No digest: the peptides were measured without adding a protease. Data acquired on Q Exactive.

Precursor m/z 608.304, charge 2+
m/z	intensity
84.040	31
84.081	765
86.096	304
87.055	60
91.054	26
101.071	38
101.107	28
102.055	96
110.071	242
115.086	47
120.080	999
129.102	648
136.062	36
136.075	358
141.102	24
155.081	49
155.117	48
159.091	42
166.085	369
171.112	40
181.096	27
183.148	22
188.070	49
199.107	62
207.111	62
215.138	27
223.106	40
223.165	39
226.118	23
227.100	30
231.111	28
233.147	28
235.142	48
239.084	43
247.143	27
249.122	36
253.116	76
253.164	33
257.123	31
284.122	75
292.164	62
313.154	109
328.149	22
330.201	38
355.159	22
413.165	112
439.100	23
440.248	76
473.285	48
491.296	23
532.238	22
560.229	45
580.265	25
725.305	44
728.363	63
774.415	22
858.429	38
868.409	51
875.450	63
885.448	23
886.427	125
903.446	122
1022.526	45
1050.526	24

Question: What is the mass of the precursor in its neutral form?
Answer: First m/z − 1.00728, then × 2: 1214.593 Da.

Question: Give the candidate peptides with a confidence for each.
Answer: KYKAPGEEFF [very high, 99%]

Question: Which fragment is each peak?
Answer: 84.081 (imm(K-NH3)), 101.107 (a1), 102.055 (imm(E)), 120.080 (imm(F)), 136.075 (imm(Y)), 166.085 (y1), 226.118 (internal APG), 284.122 (internal PGE), 292.164 (b2), 313.154 (y2), 355.159 (internal APGE), 413.165 (internal PGEE), 473.285 (b4-H2O), 491.296 (b4), 560.229 (internal PGEEF), 725.305 (y6), 774.415 (b7), 885.448 (b8-H2O), 886.427 (b8-NH3), 903.446 (b8), 1022.526 (a9), 1050.526 (b9)

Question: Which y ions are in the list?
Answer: y1, y2 and y6.

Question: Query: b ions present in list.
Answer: b2, b4, b7, b8 and b9.